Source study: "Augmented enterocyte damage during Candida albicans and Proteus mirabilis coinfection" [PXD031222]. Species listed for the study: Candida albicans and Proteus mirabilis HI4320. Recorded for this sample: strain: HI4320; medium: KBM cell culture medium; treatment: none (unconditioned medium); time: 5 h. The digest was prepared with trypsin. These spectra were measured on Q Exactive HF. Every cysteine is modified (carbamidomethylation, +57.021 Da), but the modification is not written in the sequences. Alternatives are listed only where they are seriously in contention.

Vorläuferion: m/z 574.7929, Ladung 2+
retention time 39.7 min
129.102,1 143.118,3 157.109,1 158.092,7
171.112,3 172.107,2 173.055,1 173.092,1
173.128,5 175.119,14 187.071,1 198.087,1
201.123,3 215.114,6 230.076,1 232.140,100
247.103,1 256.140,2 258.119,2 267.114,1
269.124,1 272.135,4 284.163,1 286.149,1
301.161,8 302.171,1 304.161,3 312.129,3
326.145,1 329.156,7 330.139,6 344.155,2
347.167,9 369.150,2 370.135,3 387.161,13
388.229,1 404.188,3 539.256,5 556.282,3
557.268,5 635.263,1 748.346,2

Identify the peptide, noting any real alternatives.
SLTVITDDER
Confidence: very strong
Other possibilities: -

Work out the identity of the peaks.
y1 = 175.119 | y1-17 = 158.092 | a2 = 173.128 | y2 = 304.161 | b2 = 201.123 | y6 = 748.346 | b3-18 = 284.163 | b3 = 302.171 | y5 = 635.263 | y1-18 = 157.109 | y2-18 = 286.149

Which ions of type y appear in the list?
y1, y2, y5 and y6.

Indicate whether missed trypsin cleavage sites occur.
No missed cleavages.